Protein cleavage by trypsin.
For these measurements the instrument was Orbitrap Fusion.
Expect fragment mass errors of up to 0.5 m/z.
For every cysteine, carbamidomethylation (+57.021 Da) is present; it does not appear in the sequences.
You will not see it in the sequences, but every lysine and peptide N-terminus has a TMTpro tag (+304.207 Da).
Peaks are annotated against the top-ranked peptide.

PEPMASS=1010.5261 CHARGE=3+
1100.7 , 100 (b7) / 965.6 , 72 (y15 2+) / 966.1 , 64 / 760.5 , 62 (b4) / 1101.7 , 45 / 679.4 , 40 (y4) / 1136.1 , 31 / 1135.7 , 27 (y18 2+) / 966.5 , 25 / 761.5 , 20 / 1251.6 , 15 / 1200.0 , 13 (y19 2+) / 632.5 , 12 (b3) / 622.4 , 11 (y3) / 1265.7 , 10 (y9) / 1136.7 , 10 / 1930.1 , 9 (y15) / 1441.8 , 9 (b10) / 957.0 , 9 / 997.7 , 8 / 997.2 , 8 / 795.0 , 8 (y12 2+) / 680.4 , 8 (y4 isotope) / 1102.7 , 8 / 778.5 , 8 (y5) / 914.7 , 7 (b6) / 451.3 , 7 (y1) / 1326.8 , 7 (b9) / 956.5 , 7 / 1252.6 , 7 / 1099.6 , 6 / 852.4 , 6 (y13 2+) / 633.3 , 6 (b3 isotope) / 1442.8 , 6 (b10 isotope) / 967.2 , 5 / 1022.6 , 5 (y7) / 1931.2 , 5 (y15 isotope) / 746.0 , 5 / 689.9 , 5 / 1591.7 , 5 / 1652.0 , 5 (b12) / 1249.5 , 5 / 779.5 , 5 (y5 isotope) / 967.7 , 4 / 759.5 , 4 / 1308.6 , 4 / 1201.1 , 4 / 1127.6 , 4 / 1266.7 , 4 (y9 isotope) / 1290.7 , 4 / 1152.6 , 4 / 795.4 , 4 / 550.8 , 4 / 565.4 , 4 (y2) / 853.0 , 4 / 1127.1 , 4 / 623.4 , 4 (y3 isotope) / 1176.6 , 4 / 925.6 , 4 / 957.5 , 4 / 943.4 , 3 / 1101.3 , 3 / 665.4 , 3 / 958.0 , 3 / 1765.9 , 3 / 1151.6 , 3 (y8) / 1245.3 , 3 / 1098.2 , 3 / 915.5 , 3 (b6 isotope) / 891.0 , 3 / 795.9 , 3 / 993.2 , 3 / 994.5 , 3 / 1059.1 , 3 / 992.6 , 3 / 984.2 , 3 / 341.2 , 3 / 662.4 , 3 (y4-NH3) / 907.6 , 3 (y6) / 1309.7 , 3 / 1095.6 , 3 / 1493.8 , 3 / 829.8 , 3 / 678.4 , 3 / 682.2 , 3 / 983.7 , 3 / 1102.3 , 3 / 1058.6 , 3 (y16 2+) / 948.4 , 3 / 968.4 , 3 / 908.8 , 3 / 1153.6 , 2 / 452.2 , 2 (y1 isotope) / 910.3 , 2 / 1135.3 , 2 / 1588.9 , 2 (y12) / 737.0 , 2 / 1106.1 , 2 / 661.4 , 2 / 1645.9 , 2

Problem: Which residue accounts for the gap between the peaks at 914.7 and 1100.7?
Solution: The peaks are 186.0 apart, matching tryptophan (W) with residue mass 186.1.

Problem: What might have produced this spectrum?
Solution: EVVQPGWPEDPILNEDEVGGNK
ID confidence: 0.99

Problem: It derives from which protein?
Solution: Inactive ribonuclease-like protein 10 (RNASE10, F6T0X8), residues 129 to 150 (other genes whose proteins hold it: 1).

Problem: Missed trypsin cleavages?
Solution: No, none.

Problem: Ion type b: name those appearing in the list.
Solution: b3, b4, b6, b7, b9, b10 and b12.

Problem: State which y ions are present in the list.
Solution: y1, y2, y3, y4, y5, y6, y7, y8, y9, y12, y13, y15, y16, y18 and y19.